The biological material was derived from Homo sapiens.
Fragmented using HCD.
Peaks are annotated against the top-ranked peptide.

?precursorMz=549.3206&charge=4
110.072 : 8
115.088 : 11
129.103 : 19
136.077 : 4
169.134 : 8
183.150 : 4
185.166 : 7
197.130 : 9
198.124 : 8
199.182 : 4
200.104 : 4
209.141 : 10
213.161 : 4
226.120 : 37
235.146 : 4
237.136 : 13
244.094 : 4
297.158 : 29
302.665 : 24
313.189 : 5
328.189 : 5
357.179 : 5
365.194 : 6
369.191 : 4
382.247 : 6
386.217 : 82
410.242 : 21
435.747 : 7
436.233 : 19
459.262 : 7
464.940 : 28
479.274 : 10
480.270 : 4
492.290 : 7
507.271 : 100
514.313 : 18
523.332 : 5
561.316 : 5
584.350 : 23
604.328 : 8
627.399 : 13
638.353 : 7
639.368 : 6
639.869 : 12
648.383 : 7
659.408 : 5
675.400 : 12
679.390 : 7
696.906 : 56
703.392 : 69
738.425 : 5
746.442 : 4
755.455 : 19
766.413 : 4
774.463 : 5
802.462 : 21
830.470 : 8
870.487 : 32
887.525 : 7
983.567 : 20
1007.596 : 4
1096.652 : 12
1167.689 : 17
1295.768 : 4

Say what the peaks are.
H immonium at 110.072; int PV-CO at 169.134; int PV at 197.130; int PQ-CO at 198.124; int QA at 200.104; a2 at 209.141; int PQ at 226.120; b2 at 237.136; int DQ at 244.094; int PQA at 297.158; b7(2+) at 302.665; int QAL at 313.189; int IDQ at 357.179; b4 at 365.194; y4-NH3 at 369.191; y4 at 386.217; int PQAL at 410.242; y8(2+) at 435.747; b5 at 436.233; y13(3+) at 464.940; a6 at 479.274; y9(2+) at 492.290; b6 at 507.271; y5 at 514.313; y11(2+) at 584.350; b7 at 604.328; y6 at 627.399; int PQALID at 638.353; y12-H2O(2+) at 639.368; y12-NH3(2+) at 639.869; y12(2+) at 648.383; a8 at 675.400; y13(2+) at 696.906; b8 at 703.392; y7-NH3 at 738.425; y14(2+) at 746.442; y7 at 755.455; a9 at 774.463; b9 at 802.462; y8 at 870.487; y9 at 983.567; y10 at 1096.652; y11 at 1167.689; y12 at 1295.768

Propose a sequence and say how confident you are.
#1 HVGAAAPVVPQALIDQLKPGGR	confident, 99%

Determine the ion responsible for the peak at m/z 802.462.
m/z 802.462 is due to b9, that is, the first 9 residues (HVGAAAPVV), charge 1+.

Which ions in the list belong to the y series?
y4, y5, y6, y7, y8, y9, y10, y11, y12, y13 and y14.

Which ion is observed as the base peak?
Peak at m/z 507.271, assigned b6: the first 6 residues (HVGAAA), charge 1+.